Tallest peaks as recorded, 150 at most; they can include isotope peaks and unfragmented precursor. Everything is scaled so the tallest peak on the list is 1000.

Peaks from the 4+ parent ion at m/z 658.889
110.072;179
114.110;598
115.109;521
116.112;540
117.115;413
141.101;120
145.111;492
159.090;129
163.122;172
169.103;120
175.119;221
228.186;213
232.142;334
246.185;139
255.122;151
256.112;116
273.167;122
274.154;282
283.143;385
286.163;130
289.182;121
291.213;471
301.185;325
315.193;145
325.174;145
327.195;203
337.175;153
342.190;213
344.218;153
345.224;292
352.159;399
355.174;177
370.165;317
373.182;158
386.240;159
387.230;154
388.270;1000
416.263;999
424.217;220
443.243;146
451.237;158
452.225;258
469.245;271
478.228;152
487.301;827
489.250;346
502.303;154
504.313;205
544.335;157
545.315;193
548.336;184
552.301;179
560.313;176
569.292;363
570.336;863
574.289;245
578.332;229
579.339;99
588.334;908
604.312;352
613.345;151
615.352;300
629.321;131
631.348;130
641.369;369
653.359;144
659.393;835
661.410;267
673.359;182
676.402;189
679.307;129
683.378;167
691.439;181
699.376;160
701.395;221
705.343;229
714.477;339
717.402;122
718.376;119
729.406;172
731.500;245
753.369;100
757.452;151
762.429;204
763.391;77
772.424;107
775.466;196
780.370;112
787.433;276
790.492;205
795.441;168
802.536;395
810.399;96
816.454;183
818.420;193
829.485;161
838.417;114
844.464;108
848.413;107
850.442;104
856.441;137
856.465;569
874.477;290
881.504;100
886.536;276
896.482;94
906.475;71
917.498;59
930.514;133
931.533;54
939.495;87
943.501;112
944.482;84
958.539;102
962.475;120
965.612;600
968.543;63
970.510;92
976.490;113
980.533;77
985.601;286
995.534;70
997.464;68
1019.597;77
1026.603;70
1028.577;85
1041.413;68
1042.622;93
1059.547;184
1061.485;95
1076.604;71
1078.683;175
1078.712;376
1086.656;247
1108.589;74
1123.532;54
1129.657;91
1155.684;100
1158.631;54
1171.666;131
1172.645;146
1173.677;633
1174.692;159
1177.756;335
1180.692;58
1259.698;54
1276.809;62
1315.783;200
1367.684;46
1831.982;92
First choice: [+144.1021]-SLAATAQSLPANSVVIYAAK[+144.1021]PK[+144.1021]
Match probability: 99%
Alternative assignments: none close
Mods: an iTRAQ 4-plex tag on the N-terminus, an iTRAQ 4-plex tag on K20 and an iTRAQ 4-plex tag on K22; Share of listed intensity explained: 34%; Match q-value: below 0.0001; Protein match: Pyrroline-5-carboxylate reductase (proC, A0A2W1K8I7); Protein positions: 53-74; Organism: Acidithiobacillus ferrooxidans; Neutral mass: 2631.527 Da; Stretches of unproven order: T5-Q7, L9-S13, A19-K20
Marked peaks:
114.110 → reporter
115.109 → reporter
116.112 → reporter
117.115 → reporter
145.111 → whole tag
232.142 → b(1)
291.213 → y(1)
345.224 → b(2)
388.270 → y(2)
416.263 → b(3)
487.301 → b(4)
570.336 → b(5)-H2O
641.369 → b(6)-H2O
714.477 → y(4)-NH3
731.500 → y(4)
787.433 → b(7)
802.536 → y(5)
856.465 → b(8)-H2O
874.477 → b(8)
965.612 → y(6)
1078.683 → y(7)
1171.666 → b(21)^2
1177.756 → y(8)
1276.809 → y(9)

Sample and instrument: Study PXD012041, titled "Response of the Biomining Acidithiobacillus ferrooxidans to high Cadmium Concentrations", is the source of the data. The biological source of the sample is Acidithiobacillus ferrooxidans ATCC 53993. The study asks how the biomining acidophile Acidithiobacillus ferrooxidans ATCC 53993 copes with high cadmium concentrations. Cells grown without cadmium, cells adapted to 100 mM CdSO4 and cells given a 60 min shock in 75 mM CdSO4 were compared by iTRAQ 4-plex quantitative proteomics. The three labelled samples were pooled into one mix, which was injected three times as technical replicates. Conditions of this sample: strain: ATCC 53993; material: cells; itraq mix: control (114), adapted to 100 mM CdSO4 (115), 60 min shock in 75 mM CdSO4 (116). Digest: trypsin. Spectra from TripleTOF 5600.